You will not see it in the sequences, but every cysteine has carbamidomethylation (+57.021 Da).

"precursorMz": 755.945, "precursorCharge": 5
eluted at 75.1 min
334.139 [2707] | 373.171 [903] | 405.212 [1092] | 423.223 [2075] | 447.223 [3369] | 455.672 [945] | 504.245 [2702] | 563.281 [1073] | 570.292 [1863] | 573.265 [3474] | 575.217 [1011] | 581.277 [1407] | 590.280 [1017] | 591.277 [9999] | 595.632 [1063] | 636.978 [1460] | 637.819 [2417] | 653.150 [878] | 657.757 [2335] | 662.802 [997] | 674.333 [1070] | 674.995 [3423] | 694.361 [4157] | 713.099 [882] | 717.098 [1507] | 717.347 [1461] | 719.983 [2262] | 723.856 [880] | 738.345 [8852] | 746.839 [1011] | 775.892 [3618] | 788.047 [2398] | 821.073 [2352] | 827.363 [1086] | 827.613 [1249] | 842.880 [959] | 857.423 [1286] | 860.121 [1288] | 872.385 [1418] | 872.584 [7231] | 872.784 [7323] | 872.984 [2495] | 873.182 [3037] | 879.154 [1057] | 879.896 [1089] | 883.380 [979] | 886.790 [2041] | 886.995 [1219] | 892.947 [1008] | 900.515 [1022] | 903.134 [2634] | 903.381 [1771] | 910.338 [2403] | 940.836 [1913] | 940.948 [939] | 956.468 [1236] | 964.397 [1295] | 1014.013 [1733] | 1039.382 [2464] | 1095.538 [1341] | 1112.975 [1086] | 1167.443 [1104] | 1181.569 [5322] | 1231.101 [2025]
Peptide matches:
* RHPYFYAPELLYYANKYN(deam)GVFQECCQAEDK isolated at M+1 - 0.90
Chemical formula: C172H240N42O51S2; Share of listed intensity explained: 33%; Protein match: Albumin (ALB, P02769); Location: 168-197; Protein's organism: Bos taurus; Precursor neutral mass: 3774.689 Da (M+1 peak)
What each peak is:
m/z 1181.569: b19++
m/z 694.361: b11++
m/z 775.892: b12++
m/z 504.245: internal VFQE
m/z 1039.382: y8+
m/z 637.819: b10++
m/z 910.338: y7+
m/z 788.047: b19+++
m/z 821.073: b20+++
m/z 657.757: y10++
m/z 1231.101: b20++
m/z 1014.013: b16++
m/z 581.277: b9++
m/z 1095.538: b17++
m/z 857.423: b13++
m/z 1167.443: y9+
m/z 1112.975: y18++
m/z 595.632: b14+++
m/z 590.280: y5+
m/z 575.217: y9-H2O++
m/z 892.947: b14++
m/z 455.672: y7++
m/z 373.171: y3-H2O+

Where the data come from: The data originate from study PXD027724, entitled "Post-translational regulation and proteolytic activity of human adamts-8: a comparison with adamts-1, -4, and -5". Sample organism: Homo sapiens. In vitro digests were reduced, alkylated and trypsin-digested in urea, then desalted on C18 Sep-Pak. Analysed by nano-LC C18 90-min gradient on an Orbitrap Fusion Lumos with data-dependent CID ion-trap MS/MS, label-free. Conditions of this sample: material: recombinant osteopontin in vitro digest; treatment: ADAMTS8 digestion. Cleaved with trypsin. Data were collected with CID fragmentation on Orbitrap Fusion Lumos.